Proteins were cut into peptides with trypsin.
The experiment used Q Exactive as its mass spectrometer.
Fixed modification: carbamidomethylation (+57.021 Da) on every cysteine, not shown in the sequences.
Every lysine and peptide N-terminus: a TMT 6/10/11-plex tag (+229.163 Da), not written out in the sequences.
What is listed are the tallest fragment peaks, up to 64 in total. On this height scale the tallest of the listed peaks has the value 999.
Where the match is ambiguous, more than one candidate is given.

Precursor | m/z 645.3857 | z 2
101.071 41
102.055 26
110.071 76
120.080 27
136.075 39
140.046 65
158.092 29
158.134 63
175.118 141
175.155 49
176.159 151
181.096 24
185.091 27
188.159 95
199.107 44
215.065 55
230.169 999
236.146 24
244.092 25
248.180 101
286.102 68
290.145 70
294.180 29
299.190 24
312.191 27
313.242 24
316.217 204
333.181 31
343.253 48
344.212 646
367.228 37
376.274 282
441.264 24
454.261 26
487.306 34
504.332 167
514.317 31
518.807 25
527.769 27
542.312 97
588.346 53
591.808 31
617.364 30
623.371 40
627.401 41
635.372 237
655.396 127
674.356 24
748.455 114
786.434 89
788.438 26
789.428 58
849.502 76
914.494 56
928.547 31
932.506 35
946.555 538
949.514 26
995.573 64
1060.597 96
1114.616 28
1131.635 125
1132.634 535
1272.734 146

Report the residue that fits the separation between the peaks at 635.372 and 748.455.
Peak-to-peak difference 113.083; matches leucine or isoleucine (L/I), residue mass 113.084.

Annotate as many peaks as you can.
Q immonium = 101.071, int. PT-H2O = 181.096, int. PT = 199.107, intact tag = 230.169, int. PTL-H2O = 294.180, int. PTL = 312.191, a1 = 316.217, b1 = 344.212, y1 = 376.274, b2 = 441.264, y2-NH3 = 487.306, y2 = 504.332, a3 = 514.317, b3 = 542.312, y3-H2O = 617.364, a4 = 627.401, y3 = 635.372, b4 = 655.396, y4 = 748.455, b5 = 786.434, y5 = 849.502, b6 = 914.494, y6-H2O = 928.547, y6 = 946.555

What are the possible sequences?
1) NPTLMQK | 99%